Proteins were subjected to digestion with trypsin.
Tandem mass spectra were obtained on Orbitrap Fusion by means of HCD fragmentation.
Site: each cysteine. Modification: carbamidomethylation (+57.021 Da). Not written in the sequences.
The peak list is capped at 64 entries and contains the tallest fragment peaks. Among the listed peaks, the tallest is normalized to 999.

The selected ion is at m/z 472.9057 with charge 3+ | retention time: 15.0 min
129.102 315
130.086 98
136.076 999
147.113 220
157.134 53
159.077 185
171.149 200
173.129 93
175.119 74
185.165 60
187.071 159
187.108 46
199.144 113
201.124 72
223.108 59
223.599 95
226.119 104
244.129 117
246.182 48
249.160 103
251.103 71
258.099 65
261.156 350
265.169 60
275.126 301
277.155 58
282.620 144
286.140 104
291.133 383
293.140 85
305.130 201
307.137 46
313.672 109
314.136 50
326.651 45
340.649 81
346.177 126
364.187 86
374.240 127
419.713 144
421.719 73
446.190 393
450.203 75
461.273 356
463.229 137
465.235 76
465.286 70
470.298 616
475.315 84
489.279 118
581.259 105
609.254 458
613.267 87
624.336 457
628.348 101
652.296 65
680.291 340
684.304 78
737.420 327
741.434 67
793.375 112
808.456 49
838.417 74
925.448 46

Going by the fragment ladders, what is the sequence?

The precursor at m/z 472.9057, charge 3+, has a neutral mass of 1415.695 Da.

y-ion series, C-terminus onward, starting at 19.018 (water plus a proton):
y1 147.113: +128.095 = K
y2 261.156: +114.043 = N
y3 374.240: +113.084 = L/I
y4 461.273: +87.033 = S
y5 624.336: +163.063 = Y
y6 737.420: +113.084 = L/I
y7 808.456: +71.036 = A
From the final y ion to the full peptide (MH+): 608.25 = residues not identified by this step

b series, read from the N-terminus, starting from a proton (1.007):
b2 275.126: +274.119 = tentatively H + H
b4 446.190: +171.064 = possibly G + N
b5 609.254: +163.064 = Y
b6 680.291: +71.037 = A
b7 793.375: +113.084 = L/I

The steps fix <gap 274.119><gap 171.064>YALYSLNK, where a mass stands for residues that they leave open. Each L may be isoleucine.

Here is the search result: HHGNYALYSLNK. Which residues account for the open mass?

274.119: HH, 274.118 by calculation
171.064: GN, 171.064 by calculation
The peptide's calculated mass is 1415.695 Da.

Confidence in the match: 99%
Fragment ions:
- 129.10: y1-H2O
- 130.09: y1-NH3
- 136.08: immonium Y
- 147.11: y1
- 173.13: internal-SL-CO
- 201.12: internal-SL
- 223.11: internal-YS-CO
- 223.60: b4 2+
- 244.13: y2-NH3
- 249.16: internal-LY-CO
- 251.10: internal-YS
- 261.16: y2
- 275.13: b2
- 277.16: internal-LY
- 305.13: b5 2+
- 314.14: b3-H2O
- 340.65: b6 2+
- 346.18: internal-LYS-H2O
- 364.19: internal-LYS
- 374.24: y3
- 446.19: b4
- 461.27: y4
- 581.26: a5
- 609.25: b5
- 624.34: y5
- 652.30: a6
- 680.29: b6
- 737.42: y6
- 793.38: b7
- 808.46: y7